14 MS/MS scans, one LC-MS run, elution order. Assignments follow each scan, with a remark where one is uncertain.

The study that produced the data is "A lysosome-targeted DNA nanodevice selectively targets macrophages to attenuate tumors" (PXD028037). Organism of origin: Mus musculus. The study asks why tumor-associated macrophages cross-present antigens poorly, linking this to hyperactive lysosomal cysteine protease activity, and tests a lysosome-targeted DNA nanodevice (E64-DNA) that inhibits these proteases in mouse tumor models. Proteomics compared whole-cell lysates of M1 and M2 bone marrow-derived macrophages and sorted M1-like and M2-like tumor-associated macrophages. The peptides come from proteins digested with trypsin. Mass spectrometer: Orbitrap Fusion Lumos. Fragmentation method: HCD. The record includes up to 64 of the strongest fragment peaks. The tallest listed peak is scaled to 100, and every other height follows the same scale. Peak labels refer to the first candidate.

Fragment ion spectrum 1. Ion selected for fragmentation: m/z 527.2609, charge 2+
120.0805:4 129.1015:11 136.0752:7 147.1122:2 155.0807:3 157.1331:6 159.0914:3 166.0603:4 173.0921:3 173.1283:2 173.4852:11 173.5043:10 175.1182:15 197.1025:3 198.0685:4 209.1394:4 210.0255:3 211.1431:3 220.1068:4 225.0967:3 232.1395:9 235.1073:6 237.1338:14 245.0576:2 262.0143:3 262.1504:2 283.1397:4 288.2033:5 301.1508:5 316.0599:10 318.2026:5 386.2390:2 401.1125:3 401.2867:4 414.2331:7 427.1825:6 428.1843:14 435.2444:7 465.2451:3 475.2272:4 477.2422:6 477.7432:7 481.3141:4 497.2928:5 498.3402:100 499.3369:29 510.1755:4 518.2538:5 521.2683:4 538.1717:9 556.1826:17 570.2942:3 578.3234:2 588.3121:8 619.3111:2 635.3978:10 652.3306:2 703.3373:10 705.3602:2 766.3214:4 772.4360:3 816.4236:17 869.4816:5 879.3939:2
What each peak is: y1 +R at 175.1182, y2 +I at 288.2033, y3 +I at 401.2867, y4 +P at 498.3402, y5 +H at 635.3978, y5(2+) at 318.2026, b2 +C(+39.99)T at 245.0576, b5 +SSH at 556.1826, b7 +PI at 766.3214, b8 +I at 879.3939, y4-NH3 at 481.3141, b4-H2O at 401.1125, b5-H2O at 538.1717, precursor-H2O(2+) at 518.2538
Possible identities:
* C(+39.99)TSSHPIIR	leaning

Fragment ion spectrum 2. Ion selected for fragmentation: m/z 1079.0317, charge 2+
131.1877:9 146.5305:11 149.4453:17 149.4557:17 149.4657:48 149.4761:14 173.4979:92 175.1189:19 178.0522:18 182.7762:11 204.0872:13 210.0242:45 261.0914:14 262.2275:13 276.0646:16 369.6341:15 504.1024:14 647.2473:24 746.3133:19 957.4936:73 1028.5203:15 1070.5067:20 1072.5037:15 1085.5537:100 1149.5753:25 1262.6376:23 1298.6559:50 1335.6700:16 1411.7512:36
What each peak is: y1 +R at 175.1189, y10 at 957.4936, y11 +A at 1028.5203, y12 +G at 1085.5537, y14 +NV at 1298.6559, y15 +I at 1411.7512, b6 at 647.2473, b7 +V at 746.3133, b10 +INV at 1072.5037, precursor-NH3(2+) at 1070.5067, int. C(+57.02)N(+0.98) at 276.0646
Possible identities:
* SNC(+57.02)N(+0.98)VAVINVGAPAAGMNAAVR	tentative
* SN(+0.98)C(+57.02)NVAVINVGAPAAGMNAAVR	tentative
The doubt is over which residue is modified.

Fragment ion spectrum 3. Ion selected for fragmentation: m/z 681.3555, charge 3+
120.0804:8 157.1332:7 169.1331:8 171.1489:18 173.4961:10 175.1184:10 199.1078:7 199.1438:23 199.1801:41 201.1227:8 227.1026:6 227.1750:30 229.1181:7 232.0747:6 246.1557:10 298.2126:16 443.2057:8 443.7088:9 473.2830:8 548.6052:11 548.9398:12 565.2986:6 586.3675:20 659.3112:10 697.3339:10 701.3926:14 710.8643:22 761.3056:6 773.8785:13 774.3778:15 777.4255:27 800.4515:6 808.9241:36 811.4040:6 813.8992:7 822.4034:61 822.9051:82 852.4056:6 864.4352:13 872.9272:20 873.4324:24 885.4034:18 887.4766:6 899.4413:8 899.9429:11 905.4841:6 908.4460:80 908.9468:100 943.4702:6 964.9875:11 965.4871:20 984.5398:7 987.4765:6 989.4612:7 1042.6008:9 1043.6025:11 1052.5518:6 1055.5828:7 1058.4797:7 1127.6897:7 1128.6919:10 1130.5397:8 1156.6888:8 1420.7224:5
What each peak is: y1 +R at 175.1184, y4 +ANI at 473.2830, y5 +I at 586.3675, y6 +D at 701.3926, y9 +PSV at 984.5398, y10 +A at 1055.5828, y14(2+) at 773.8785, y15(2+) +P at 822.4034, y16(2+) +T at 872.9272, y17(2+) +A at 908.4460, y18(2+) +L at 964.9875, b2 +IL at 227.1750, b3 +A at 298.2126, b9 at 987.4765, y17-H2O(2+) at 899.4413, a2 at 199.1801, y14(2+)+i at 774.3778, y15(2+)+i at 822.9051, y16(2+)+i at 873.4324, y17-H2O(2+)+i at 899.9429, y17(2+)+i at 908.9468, y18(2+)+i at 965.4871
Possible identities:
* ILATPPQEDAPSVDIANIR + a sodium ion in place of a proton (+21.982 Da) (site open)	fairly confident

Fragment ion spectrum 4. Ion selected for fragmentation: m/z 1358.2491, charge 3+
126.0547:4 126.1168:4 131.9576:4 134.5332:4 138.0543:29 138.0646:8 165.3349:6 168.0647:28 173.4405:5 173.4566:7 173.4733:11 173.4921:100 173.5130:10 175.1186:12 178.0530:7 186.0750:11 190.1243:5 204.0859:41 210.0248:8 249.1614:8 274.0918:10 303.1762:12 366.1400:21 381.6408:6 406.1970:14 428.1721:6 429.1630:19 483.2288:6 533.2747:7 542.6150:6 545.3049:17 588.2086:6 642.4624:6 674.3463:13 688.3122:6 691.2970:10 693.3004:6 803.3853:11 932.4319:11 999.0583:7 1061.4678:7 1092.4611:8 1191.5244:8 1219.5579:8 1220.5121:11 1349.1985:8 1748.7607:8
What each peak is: y1 +R at 175.1186, y2 +Q at 303.1762, y4 +EL at 545.3049, y5 +E at 674.3463, y6 +E at 803.3853, y7 +E at 932.4319, y8 +E at 1061.4678, b3 +IYE at 406.1970, b10 at 1092.4611, a2 at 249.1614, int. PTDD at 429.1630
Possible identities:
* IYEVC(+57.02)SN(+0.98)GPAPTESQPTDDYVLGEEEEEEEEELQR isolated at M+1	fairly confident

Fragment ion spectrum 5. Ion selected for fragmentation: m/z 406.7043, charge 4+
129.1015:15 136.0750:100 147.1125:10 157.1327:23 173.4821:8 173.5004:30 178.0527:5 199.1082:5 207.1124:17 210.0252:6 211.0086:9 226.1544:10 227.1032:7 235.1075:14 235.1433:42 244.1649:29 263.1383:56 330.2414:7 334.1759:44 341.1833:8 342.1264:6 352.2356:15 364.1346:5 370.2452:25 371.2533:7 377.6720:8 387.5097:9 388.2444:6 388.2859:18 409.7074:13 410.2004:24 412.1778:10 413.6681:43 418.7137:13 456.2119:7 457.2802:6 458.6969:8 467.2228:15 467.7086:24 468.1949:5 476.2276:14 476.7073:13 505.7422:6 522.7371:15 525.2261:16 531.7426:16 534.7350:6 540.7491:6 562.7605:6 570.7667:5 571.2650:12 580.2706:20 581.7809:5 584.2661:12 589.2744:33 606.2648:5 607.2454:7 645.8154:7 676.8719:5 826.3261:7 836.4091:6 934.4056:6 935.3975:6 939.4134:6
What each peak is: y1 +K at 147.1125, y2 +P at 244.1649, y4 +VN at 457.2802, y8(2+) at 476.2276, y9(2+) +E at 540.7491, y10(2+) +P at 589.2744, y11(2+) +L at 645.8154, b2 +VY at 263.1383, b3 +A at 334.1759, b7 at 826.3261, b8 +L at 939.4134, y1-H2O at 129.1015, y2-H2O at 226.1544, y3-NH3 at 341.1833, y8-H2O(2+) at 467.2228, y8-NH3(2+) at 467.7086, y9-H2O(2+) at 531.7426, y10-H2O(2+) at 580.2706, a2 at 235.1433, int. PE-CO at 199.1082, int. YA-CO at 207.1124, int. PE at 227.1032, int. YA at 235.1075, immonium Y at 136.0750
Possible identities:
* VYALPEDLVEVNPK with a calcium ion in place of two protons (+37.947 Da) (unlocalised)	fairly confident

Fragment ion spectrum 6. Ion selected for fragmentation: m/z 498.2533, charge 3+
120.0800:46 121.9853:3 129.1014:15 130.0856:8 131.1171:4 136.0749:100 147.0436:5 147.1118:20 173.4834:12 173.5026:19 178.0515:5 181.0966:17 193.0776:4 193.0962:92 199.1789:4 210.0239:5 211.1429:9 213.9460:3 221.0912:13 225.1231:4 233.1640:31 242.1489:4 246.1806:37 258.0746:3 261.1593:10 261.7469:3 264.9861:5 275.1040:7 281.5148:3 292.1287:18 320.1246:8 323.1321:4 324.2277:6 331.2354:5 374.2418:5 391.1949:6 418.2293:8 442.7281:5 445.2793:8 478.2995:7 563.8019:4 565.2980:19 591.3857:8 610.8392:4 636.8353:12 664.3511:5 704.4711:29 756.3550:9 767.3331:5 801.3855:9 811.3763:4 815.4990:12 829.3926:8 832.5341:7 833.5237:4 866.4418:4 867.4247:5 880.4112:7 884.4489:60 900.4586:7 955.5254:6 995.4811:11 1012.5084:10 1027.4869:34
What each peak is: no assignments
Possible identities: unknown

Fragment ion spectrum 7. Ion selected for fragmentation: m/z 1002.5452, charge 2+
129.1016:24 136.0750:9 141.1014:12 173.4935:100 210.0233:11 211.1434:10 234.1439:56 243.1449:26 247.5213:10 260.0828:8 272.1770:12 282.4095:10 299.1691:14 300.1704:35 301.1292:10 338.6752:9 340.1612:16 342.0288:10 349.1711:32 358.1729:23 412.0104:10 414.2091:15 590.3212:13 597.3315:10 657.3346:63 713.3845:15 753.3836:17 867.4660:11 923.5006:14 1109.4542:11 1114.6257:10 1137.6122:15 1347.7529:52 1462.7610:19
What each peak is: y2 +SK at 234.1439, y3 +N(+0.98) at 349.1711, y5 +QI at 590.3212, y6 +Y at 753.3836, y10 at 1137.6122, y12 +PL at 1347.7529, y13 +D at 1462.7610, b2 +LW at 300.1704, b3 +N at 414.2091, b5 +KD at 657.3346, b7 +PL at 867.4660, y1-H2O at 129.1016, a2 at 272.1770, int. PL at 211.1434, int. NK at 243.1449, int. WN at 301.1292, int. NKD at 358.1729, immonium Y at 136.0750
Possible identities:
* LWNKDPLTGILYQIN(+0.98)SK	confident

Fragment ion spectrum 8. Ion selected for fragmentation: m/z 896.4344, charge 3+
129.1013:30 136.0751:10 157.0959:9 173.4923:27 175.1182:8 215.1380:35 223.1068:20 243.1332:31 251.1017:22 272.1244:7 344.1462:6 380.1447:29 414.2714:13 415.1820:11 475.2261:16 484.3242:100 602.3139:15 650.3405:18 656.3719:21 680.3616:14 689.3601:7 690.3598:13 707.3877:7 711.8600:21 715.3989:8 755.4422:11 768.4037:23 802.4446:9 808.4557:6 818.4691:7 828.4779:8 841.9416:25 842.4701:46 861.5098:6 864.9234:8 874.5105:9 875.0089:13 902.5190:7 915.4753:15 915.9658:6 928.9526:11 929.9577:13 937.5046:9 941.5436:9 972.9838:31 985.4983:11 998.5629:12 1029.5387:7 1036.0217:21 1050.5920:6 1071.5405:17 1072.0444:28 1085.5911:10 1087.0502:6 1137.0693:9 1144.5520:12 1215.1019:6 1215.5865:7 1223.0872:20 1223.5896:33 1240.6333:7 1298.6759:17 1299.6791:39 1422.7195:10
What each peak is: y1 +R at 175.1182, y4 +PVL at 484.3242, y6 +GD at 656.3719, y7 +V at 755.4422, y8 +S at 842.4701, y9 +V at 941.5436, y10 +G at 998.5629, y11 +S at 1085.5911, y16(2+) at 864.9234, y17(2+) +Q at 928.9526, y18(2+) +I at 985.4983, y19(2+) +T at 1036.0217, y20(2+) +A at 1071.5405, y21(2+) +M at 1137.0693, y23(2+) +GD at 1223.0872, b2 +LE at 243.1332, b4 +GD at 415.1820, y13-NH3 at 1298.6759, a2 at 215.1380, int. VGD at 272.1244, immonium Y at 136.0751, y20(2+)+i at 1072.0444, y23(2+)+i at 1223.5896
Possible identities:
* LEGDMATIQVYEETSGVSVGDPVLR with a sodium ion in place of a proton (+21.982 Da); the site is not settled	fairly confident

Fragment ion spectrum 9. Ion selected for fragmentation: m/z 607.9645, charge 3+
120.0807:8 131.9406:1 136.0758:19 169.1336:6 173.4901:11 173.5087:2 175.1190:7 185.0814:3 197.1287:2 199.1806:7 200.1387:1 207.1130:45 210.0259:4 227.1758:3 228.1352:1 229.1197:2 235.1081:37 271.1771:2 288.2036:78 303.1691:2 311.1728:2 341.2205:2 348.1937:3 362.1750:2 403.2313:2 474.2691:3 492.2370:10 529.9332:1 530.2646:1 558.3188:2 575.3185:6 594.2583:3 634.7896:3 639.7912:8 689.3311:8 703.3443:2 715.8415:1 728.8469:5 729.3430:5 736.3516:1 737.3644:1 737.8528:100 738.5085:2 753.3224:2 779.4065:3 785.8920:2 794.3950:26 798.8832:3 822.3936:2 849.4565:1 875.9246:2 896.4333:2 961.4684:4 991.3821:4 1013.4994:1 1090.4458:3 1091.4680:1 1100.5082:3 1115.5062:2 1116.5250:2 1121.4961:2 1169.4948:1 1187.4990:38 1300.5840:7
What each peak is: y1 +R at 175.1190, y2 +L at 288.2036, y3 +D at 403.2313, y4 +A at 474.2691, y5 +T at 575.3185, y7 +GF at 779.4065, y9 +SF at 1013.4994, y11(2+) +NE(+21.98) at 639.7912, y12(2+) +V at 689.3311, y13(2+) +P at 737.8528, y13(3+) at 492.2370, y14(2+) +L at 794.3950, y14(3+) at 529.9332, y15(2+) +Y at 875.9246, b2 +AY at 235.1081, b3 +L at 348.1937, b10 at 1100.5082, y2-NH3 at 271.1771, y13-H2O(2+) at 728.8469, y13-NH3(2+) at 729.3430, a2 at 207.1130, int. PV-CO at 169.1336, int. PV at 197.1287, int. DL at 229.1197, int. PVN at 311.1728, immonium F at 120.0807, immonium Y at 136.0758, y14(3+)+i at 530.2646
Possible identities:
* AYLPVNESFGFTADLR and a sodium ion in place of a proton (+21.982 Da), position not fixed by the fragments	fairly confident

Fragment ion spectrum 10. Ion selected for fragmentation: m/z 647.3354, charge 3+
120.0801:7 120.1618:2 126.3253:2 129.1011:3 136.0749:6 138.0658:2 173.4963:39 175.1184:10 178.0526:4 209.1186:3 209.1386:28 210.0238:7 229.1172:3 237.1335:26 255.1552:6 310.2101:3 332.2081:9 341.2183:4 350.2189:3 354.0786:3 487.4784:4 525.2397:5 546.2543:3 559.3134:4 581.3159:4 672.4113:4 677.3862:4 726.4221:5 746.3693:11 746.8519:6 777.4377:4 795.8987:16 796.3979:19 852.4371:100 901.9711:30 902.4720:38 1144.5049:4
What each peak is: no assignments
Possible identities: unassigned

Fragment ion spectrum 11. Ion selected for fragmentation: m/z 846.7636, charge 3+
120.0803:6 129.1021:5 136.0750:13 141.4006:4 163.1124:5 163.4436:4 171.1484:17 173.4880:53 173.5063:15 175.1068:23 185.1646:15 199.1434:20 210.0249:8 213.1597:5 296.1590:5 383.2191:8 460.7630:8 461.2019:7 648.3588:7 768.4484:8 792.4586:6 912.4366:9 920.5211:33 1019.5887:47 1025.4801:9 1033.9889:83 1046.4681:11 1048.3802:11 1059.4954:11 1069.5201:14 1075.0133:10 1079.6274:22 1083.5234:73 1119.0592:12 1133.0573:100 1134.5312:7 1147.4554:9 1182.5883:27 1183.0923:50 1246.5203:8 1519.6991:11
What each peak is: y2 +VG at 175.1068, y9 at 912.4366, y10 +F at 1059.4954, y14 at 1519.6991, b9 at 920.5211, b9(2+) at 460.7630, b10 +V at 1019.5887, b19(2+) at 1033.9889, b20(2+) +V at 1083.5234, b21(2+) +V at 1133.0573, b22(2+) +V at 1182.5883, b19-NH3(2+) at 1025.4801, b20-NH3(2+) at 1075.0133, int. VV-CO at 171.1484, int. VV at 199.1434, int. PAYE at 461.2019, immonium F at 120.0803, immonium Y at 136.0750, b22(2+)+i at 1183.0923
Possible identities:
* KGPAPLNLEVPAYEFTSDDVVVVG with a sodium ion in place of a proton (+21.982 Da); the site is not settled	tentative

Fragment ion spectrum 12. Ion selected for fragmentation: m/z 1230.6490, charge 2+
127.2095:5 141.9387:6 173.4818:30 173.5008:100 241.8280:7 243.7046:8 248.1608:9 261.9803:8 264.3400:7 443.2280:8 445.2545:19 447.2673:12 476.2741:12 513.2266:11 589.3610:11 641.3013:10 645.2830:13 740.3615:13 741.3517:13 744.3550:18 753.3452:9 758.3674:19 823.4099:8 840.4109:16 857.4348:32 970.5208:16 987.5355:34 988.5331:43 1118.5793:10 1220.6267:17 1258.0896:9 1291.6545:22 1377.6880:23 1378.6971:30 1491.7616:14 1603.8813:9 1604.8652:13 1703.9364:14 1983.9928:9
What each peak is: y2 +TK at 248.1608, y4 +EV at 476.2741, y5 +L at 589.3610, y9 at 987.5355, y10 +M at 1118.5793, y13 +SAT at 1377.6880, y15 +LL at 1603.8813, b7 at 758.3674, b8 +V at 857.4348, b9 +L at 970.5208, b5-H2O at 513.2266, b7-H2O at 740.3615, b7-NH3 at 741.3517, b8-NH3 at 840.4109, int. NTQV at 443.2280, y13+i at 1378.6971
Possible identities:
* LN(+0.98)SNTQVVLLSATMPSDVLEVTK	tentative
* LNSN(+0.98)TQVVLLSATMPSDVLEVTK	doubtful
The doubt is over which residue is modified.

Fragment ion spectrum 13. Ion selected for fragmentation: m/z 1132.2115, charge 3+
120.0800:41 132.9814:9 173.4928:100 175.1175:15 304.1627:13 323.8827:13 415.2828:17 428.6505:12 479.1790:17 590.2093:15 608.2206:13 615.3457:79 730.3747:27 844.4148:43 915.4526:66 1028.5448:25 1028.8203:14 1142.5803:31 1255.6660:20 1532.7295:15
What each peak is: y1 +R at 175.1175, y2 +E at 304.1627, y5 +PTI at 615.3457, y6 +D at 730.3747, y7 +N at 844.4148, y8 +A at 915.4526, y9 +L at 1028.5448, y10 +N at 1142.5803, y11 +L at 1255.6660, int. SDFE at 479.1790, immonium F at 120.0800
Possible identities:
* FFKSDFEQNGTM(+15.99)GNVC(+57.02)LFLNLANDPTIER isolated at M+1	leaning
* FFKSDFEQN(+0.98)GTM(+15.99)GNVC(+57.02)LFLNLANDPTIER	doubtful
The extra dalton could be deamidation or an isotope peak.

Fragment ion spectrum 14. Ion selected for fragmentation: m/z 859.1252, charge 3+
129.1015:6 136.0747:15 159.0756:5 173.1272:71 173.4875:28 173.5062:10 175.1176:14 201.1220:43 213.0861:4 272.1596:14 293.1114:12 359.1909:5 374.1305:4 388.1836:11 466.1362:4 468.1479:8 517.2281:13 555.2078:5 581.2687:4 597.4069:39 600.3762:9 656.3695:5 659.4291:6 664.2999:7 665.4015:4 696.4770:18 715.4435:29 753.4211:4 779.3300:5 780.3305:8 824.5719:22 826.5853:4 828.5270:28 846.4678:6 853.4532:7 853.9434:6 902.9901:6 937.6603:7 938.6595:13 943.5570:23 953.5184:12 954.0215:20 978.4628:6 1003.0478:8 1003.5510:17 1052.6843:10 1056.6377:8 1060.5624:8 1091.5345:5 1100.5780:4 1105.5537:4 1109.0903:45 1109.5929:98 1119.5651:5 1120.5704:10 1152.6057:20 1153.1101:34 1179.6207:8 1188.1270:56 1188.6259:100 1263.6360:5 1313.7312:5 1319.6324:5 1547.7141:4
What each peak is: y1 +R at 175.1176, y7 at 715.4435, y8 +I at 828.5270, y9 +D at 943.5570, y10 +I at 1056.6377, y12 +EQ at 1313.7312, y16(2+) at 853.4532, y17(2+) +V at 902.9901, y18(2+) +T at 953.5184, y19(2+) +V at 1003.0478, y20(2+) +D at 1060.5624, y21(2+) +P at 1109.0903, y22(2+) +S at 1152.6057, y23(2+) +A at 1188.1270, b2 +TV at 201.1220, b3 +A at 272.1596, b4 +S at 359.1909, y21-NH3(2+) at 1100.5780, y23-NH3(2+) at 1179.6207, a2 at 173.1272, int. AS at 159.0756, int. PD at 213.0861, y18(2+)+i at 954.0215, y19(2+)+i at 1003.5510, y21(2+)+i at 1109.5929, y22(2+)+i at 1153.1101, y23(2+)+i at 1188.6259
Possible identities:
* TVASPDVTVEAAVEQIDIGGVTLLR + a sodium ion in place of a proton (+21.982 Da) (site open)	fairly confident